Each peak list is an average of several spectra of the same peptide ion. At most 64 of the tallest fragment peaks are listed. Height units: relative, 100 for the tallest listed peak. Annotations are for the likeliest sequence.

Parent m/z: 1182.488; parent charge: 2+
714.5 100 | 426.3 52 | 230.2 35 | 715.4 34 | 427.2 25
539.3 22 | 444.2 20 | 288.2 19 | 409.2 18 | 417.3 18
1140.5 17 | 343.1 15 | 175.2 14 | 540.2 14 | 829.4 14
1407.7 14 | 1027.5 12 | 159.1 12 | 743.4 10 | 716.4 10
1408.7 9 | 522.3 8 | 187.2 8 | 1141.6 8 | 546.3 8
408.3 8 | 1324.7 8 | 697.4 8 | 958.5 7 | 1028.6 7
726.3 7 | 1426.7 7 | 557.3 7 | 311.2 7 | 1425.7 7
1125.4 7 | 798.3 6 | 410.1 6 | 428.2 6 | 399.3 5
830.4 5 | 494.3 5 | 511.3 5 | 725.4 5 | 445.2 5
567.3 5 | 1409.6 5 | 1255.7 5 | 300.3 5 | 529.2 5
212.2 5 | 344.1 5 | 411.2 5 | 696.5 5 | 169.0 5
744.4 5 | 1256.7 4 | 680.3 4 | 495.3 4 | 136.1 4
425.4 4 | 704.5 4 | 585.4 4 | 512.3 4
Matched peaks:
175.2 y1 +R
288.2 y2 +I
417.3 y3 +E
546.3 y4 +E
714.5 y6 +PA
829.4 y7 +D
958.5 y8 +E
1125.4 y9 +S[+79.9663]
230.2 b2 +DN
343.1 b3 +L
444.2 b4 +T
557.3 b5 +L
743.4 b6 +W
399.3 y3-H2O
696.5 y6-H2O
697.4 y6-NH3
1027.5 y9-H3PO4
1140.5 y10-H3PO4
1255.7 y11-H3PO4
212.2 b2-H2O
426.3 b4-H2O
539.3 b5-H2O
725.4 b6-H2O
726.3 b6-NH3
159.1 imm. W
445.2 b4+i
715.4 y6+i
744.4 b6+i
830.4 y7+i
1256.7 y11-H3PO4+i
Possible identities:
1) DNLTLWTS[+79.9663]DIS[+79.9663]EDPAEEIR [80%]
2) DNLTLWT[+79.9663]SDIS[+79.9663]EDPAEEIR [20%]

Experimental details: Sampled organism(s): Zea mays. Precursor fragmentation: HCD. Expect fragment mass errors of up to 0.5 m/z.